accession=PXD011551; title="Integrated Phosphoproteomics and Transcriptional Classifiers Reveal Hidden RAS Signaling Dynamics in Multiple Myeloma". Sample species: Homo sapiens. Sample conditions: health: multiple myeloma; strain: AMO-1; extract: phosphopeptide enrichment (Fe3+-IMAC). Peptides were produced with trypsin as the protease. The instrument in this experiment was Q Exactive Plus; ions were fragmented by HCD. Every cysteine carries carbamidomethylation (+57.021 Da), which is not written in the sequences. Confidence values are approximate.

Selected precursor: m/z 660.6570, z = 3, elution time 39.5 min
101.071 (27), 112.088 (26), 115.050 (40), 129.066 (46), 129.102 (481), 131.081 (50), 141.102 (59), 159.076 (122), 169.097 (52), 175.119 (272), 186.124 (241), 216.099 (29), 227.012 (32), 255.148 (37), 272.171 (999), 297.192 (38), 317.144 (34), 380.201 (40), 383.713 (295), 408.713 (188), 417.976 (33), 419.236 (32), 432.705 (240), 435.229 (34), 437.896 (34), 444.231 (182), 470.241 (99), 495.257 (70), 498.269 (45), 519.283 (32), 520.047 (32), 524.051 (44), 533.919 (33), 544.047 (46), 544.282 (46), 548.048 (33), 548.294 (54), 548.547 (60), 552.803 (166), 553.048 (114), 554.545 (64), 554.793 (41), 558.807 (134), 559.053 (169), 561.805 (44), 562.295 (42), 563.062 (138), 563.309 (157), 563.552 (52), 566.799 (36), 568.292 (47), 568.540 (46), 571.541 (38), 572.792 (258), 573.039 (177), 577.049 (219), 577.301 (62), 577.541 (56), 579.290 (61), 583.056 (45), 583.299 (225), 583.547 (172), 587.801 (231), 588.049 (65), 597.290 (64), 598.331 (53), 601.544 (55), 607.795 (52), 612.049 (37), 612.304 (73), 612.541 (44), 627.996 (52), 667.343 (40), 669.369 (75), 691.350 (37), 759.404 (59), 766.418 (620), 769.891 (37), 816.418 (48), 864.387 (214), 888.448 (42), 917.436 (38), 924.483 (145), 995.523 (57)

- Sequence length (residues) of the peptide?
  20 residues in total.

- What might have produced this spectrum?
  ASGKTSQVGAASAPAKES(+79.97)PR - 99%

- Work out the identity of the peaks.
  {"imm(Q)": 101.071, "imm(R-17)": 112.088, "int. GA": 129.066, "a2": 131.081, "int. AP-28": 141.102, "b2": 159.076, "int. AP": 169.097, "y1": 175.119, "int. GK": 186.124, "b3": 216.099, "y2-17": 255.148, "y2": 272.171, "int. PAK": 297.192, "int. TSQ": 317.144, "b8^2+": 380.201, "y7-98^2+": 383.713, "b9^2+": 408.713, "y8-98^2+": 419.236, "y7^2+": 432.705, "b10-18^2+": 435.229, "b10^2+": 444.231, "y4-98": 470.241, "y10-98^2+": 498.269, "y12-98^2+": 562.295, "y5-98": 598.331, "precursor-98^3+": 627.996, "y6-98": 669.369, "b8": 759.404, "y7-98": 766.418, "y16-98^2+": 769.891, "b9": 816.418, "y7": 864.387, "y9-98": 924.483, "y10-98": 995.523}

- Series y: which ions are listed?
  y1, y2 and y7.

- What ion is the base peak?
  That peak, m/z 272.171, is y2: the last 2 residues (PR), charge 1+.

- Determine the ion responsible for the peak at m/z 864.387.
  The ion y7 accounts for m/z 864.387: the last 7 residues (PAKESPR), charge 1+.

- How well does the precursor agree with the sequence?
  From the calculated m/z, 660.6564, an error of +0.9 ppm follows.